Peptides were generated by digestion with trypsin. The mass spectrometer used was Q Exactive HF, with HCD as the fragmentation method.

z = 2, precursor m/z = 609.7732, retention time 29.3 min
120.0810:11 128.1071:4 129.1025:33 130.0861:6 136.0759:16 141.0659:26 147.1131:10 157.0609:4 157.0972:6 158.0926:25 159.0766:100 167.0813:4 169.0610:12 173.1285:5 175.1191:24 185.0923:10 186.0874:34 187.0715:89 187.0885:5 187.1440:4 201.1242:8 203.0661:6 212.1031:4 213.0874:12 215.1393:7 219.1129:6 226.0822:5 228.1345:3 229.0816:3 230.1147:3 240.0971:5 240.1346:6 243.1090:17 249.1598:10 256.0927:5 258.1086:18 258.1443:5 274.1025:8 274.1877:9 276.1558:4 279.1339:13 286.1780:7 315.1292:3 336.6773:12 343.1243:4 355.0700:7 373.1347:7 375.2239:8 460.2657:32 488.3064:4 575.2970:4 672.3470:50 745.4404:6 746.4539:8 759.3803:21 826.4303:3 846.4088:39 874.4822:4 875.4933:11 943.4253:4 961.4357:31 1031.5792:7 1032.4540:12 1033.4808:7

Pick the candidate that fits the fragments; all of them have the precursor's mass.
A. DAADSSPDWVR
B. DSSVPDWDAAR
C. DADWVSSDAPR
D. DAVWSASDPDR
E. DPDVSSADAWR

Best fit: A
Matches among the b and y ions: 12 for A, 2 for B, 3 for C, 3 for D and 2 for E.

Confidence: very high, 99%
Fragment annotation: 157.0972 -> int SP-28; 158.0926 -> y1-17; 159.0766 -> a2; 167.0813 -> int SP-18; 169.0610 -> b2-18; 175.1191 -> y1; 185.0923 -> int SP; 187.0715 -> b2; 203.0661 -> int DS; 213.0874 -> int PD; 230.1147 -> a3; 240.0971 -> b3-18; 256.0927 -> int ADS-18; 258.1086 -> b3; 274.1025 -> int ADS; 274.1877 -> y2; 336.6773 -> y5^2+; 373.1347 -> b4; 460.2657 -> y3; 575.2970 -> y4; 672.3470 -> y5; 759.3803 -> y6; 846.4088 -> y7; 943.4253 -> y8-18; 961.4357 -> y8